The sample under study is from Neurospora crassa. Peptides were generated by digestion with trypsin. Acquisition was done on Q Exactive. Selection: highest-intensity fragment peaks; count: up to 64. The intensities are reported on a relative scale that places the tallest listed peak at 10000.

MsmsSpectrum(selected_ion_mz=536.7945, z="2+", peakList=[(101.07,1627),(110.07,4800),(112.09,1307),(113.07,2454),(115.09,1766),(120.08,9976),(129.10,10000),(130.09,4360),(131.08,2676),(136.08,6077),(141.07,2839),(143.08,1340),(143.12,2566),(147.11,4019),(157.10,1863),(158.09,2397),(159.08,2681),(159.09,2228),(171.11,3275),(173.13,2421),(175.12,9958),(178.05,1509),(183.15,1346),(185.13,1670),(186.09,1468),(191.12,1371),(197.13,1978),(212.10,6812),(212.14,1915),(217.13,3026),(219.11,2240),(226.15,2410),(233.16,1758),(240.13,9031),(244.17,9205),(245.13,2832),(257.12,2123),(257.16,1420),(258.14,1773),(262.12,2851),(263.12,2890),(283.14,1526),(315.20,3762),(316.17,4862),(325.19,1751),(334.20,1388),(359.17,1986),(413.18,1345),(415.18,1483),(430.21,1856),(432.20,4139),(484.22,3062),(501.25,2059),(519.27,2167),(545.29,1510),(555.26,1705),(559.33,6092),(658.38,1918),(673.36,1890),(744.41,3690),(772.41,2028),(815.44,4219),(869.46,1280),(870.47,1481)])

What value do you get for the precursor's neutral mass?
1071.574 Da, where the mass equals 2 times (m/z − 1.00728).

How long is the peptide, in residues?
It contains 11 residues.

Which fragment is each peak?
147.11  y1 +K
244.17  y2 +P
315.20  y3 +A
559.33  y5 +PF
673.36  y6 +N
744.41  y7 +A
815.44  y8 +A
159.08  b2 +GT
258.14  b3 +V
129.10  y1-H2O
130.09  y1-NH3
226.15  y2-H2O
141.07  b2-H2O
240.13  b3-H2O
131.08  a2
257.12  int(AAN)
283.14  int(ANP)
316.17  int(PFA)
359.17  int(NPF)
430.21  int(ANPF)
120.08  imm(F)

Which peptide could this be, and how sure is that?
GTVAANPFAPK (very high, 99%)